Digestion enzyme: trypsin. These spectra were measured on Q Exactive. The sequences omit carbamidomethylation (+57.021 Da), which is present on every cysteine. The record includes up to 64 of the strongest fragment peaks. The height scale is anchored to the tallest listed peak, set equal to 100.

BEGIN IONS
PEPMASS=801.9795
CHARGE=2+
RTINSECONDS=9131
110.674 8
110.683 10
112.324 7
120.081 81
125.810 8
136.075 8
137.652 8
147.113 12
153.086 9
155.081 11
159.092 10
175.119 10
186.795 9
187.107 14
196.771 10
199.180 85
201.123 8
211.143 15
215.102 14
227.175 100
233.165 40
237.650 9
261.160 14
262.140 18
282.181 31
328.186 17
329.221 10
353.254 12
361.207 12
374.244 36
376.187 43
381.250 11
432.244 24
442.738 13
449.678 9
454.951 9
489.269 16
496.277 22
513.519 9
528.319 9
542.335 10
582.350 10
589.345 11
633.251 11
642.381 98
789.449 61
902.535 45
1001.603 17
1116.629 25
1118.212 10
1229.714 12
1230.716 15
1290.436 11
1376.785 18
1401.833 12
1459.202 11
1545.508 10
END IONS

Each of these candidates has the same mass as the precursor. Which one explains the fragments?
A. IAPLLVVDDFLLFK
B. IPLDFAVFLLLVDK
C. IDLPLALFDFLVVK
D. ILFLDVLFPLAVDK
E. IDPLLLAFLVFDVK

The answer is D, ILFLDVLFPLAVDK. Matching b and y ions: 2 for A, 4 for B, 1 for C, 13 for D and 2 for E.

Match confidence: 99%
Annotation: 147.113 = y1, 262.140 = y2, 361.207 = y3, 432.244 = y4, 642.381 = y6, 789.449 = y7, 902.535 = y8, 1001.603 = y9, 1116.629 = y10, 1229.714 = y11, 1376.785 = y12, 227.175 = b2, 374.244 = b3, 199.180 = a2, 187.107 = int. DV-CO, 211.143 = int. PL, 215.102 = int. DV, 233.165 = int. LF-CO, 261.160 = int. LF, 282.181 = int. PLA, 328.186 = int. LDV, 376.187 = int. FLD, 381.250 = int. PLAV, 489.269 = int. LFLD, 496.277 = int. PLAVD, 120.081 = immonium F, 1230.716 = y11 13C